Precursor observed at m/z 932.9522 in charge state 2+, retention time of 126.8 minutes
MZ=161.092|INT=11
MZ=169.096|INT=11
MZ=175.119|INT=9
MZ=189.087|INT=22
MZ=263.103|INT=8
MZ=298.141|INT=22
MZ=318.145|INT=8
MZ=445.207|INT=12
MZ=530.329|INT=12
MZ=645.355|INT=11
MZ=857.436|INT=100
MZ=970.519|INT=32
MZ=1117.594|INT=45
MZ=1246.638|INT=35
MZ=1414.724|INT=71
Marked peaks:
y1: 175.119
y4: 530.329
y5: 645.355
y7: 857.436
y8: 970.519
y9: 1117.594
y10: 1246.638
y12: 1414.724
b2: 189.087
b3-H2O: 318.145
a2: 161.092
PA internal: 169.096
FD internal: 263.103
PAE internal: 298.141
PAEF internal: 445.207
Matches:
* STFDPAEFLPDDLLER (very high, 99%)
Precursor error: +0.4 ppm
Matched intensity: 100%
Cleavages seen: 9 of 15
Residues the ladder does not order: S1-T2, F3-D4, P5-A6, P10-D11, L13-E15

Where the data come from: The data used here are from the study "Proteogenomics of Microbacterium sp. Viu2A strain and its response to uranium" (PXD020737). The sample analysed here came from Microbacterium sp. The sample: strain: Viu2A. Protein digestion was performed with trypsin. Spectra from Q Exactive HF.